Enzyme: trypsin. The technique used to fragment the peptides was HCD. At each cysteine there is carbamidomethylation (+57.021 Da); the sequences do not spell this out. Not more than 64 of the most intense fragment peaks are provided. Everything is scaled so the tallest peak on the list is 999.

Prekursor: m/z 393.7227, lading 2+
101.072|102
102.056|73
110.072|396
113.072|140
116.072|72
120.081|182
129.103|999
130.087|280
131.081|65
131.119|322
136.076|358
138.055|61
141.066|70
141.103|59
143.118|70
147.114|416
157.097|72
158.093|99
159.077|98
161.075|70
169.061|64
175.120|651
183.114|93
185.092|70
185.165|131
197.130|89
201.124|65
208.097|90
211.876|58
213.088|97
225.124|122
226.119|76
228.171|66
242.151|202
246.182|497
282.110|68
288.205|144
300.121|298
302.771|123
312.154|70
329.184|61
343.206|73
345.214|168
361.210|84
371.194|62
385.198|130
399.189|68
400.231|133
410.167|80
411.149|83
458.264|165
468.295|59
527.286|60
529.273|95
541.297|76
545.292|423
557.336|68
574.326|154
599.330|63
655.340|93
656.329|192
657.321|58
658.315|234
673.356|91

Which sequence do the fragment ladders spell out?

The precursor at m/z 393.7227, charge 2+, has a neutral mass of 785.431 Da.

y series read C-terminus first; origin at water plus a proton (19.018):
y1 147.114: +128.096 = K
y2 246.182: +99.068 = V
y3 361.210: +115.028 = D
y4 458.264: +97.054 = P
y5 545.292: +87.028 = S
y6 673.356: +128.064 = Q
MH+ minus the last y ion: 113.08 = L/I

Starting from a proton (1.007), the b series reads from the N-terminus:
b2 242.151: +241.144 = perhaps L/I + Q (order unknown)
b3 329.184: +87.033 = S

The spectrum matches LQSPDVK, whose calculated mass is 785.428 Da. The ladders do not distinguish L from I.

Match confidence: secure
Assigned peaks: 101.072 [immonium Q]; 129.103 [y1-H2O]; 130.087 [y1-NH3]; 147.114 [y1]; 225.124 [b2-NH3]; 228.171 [y2-H2O]; 242.151 [b2]; 246.182 [y2]; 282.110 [int. SPD-H2O]; 300.121 [int. SPD]; 312.154 [b3-NH3]; 329.184 [b3]; 361.210 [y3]; 399.189 [int. SPDV]; 458.264 [y4]; 527.286 [y5-H2O]; 545.292 [y5]; 655.340 [y6-H2O]; 656.329 [y6-NH3]; 673.356 [y6]